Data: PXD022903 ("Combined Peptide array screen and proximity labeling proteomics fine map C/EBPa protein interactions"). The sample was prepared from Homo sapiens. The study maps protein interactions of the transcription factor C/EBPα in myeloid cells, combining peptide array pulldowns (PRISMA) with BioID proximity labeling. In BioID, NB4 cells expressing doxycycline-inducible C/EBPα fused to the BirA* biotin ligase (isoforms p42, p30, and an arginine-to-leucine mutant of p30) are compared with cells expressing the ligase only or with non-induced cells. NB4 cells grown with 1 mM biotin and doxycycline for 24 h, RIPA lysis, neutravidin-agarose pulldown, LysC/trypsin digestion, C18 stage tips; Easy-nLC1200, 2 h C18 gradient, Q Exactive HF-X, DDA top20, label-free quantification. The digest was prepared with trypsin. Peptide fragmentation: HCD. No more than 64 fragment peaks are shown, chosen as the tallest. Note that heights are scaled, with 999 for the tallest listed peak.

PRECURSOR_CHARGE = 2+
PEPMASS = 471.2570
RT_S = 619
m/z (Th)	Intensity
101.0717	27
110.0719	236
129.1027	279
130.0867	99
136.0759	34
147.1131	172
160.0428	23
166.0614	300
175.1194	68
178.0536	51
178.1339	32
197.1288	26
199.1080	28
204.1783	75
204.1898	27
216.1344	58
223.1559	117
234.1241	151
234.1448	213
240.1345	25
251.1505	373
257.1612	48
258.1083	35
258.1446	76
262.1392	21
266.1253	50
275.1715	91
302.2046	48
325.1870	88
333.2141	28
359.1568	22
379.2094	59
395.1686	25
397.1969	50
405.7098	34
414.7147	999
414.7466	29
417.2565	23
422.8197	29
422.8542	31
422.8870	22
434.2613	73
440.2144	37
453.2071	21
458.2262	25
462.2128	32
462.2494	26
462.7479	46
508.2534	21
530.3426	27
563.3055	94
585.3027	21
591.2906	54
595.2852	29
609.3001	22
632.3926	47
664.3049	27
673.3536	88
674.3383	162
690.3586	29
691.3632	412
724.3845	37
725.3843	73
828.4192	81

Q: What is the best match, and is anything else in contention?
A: IHQETVSK - 0.99

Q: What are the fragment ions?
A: 147.1131 [y1+ +K] | 234.1448 [y2+ +S] | 333.2141 [y3+ +V] | 434.2613 [y4+ +T] | 563.3055 [y5+ +E] | 691.3632 [y6+ +Q] | 828.4192 [y7+ +H] | 414.7147 [y7++] | 251.1505 [b2+ +IH] | 379.2094 [b3+ +Q] | 508.2534 [b4+ +E] | 609.3001 [b5+ +T] | 129.1027 [y1-H2O+] | 130.0867 [y1-NH3+] | 216.1344 [y2-H2O+] | 673.3536 [y6-H2O+] | 674.3383 [y6-NH3+] | 405.7098 [y7-H2O++] | 591.2906 [b5-H2O+] | 690.3586 [b6-H2O+] | 223.1559 [a2+] | 462.2494 [precursor-H2O++] | 462.7479 [precursor-NH3++] | 258.1083 [internal QE] | 266.1253 [internal HQ] | 359.1568 [internal QET] | 395.1686 [internal HQE] | 458.2262 [internal QETV] | 101.0717 [Q immonium] | 110.0719 [H immonium]